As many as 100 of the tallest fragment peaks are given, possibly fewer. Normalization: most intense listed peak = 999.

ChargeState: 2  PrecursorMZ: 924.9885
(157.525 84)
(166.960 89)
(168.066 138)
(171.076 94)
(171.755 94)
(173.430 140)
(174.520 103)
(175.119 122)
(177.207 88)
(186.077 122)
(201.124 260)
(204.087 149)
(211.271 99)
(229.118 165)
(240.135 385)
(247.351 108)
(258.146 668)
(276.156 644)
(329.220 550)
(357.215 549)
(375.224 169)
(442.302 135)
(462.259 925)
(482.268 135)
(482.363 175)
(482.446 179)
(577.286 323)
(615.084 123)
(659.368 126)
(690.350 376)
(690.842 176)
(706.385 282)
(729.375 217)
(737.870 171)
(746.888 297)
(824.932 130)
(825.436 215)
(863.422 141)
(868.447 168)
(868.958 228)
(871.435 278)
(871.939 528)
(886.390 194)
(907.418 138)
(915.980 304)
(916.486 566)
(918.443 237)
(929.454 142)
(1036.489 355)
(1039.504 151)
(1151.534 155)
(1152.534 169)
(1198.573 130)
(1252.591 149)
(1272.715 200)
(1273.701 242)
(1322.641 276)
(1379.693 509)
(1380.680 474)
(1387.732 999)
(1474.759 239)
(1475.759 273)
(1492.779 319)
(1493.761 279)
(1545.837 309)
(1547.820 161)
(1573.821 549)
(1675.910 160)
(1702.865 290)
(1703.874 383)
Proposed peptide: ISGVIGPYRETVDSVEK
Certainty: very high
Monoisotopic mass: 1847.9629 Da | Precursor error: -0.2 ppm | From protein: Laminin subunit beta-1 (Lamb1, P02469) | Protein positions: 1209-1225 | Residues whose order the peaks leave open: P7-V12
Peaks accounted for:
276.156	y2
375.224	y3
462.259	y4
577.286	y5
1322.641	y11
1379.693	y12
690.350	y12^2
1492.779	y13
746.888	y13^2
824.932	y15^2
868.447	y16^2
201.124	b2
258.146	b3
357.215	b4
1272.715	b12
1387.732	b13
1474.759	b14
737.870	b14^2
1573.821	b15
1702.865	b16
1475.759	y13-NH3
240.135	b3-H2O
729.375	b14-NH3^2
329.220	a4
1545.837	a15
915.980	precursor-H2O^2
916.486	precursor-NH3^2
229.118	int(VE)
690.842	y12^2+i
825.436	y15^2+i
868.958	y16^2+i
1273.701	b12+i
1380.680	y12+i
1493.761	y13+i
1703.874	b16+i

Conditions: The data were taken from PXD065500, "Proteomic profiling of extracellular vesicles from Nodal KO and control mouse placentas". The origin of the sample is Mus musculus. Conditions of this sample: material: placental extracellular vesicles; time: embryonic day 10.5; extract: size exclusion chromatography EVs, gel band. Proteolysis was carried out with trypsin. The spectra were recorded on Orbitrap Fusion.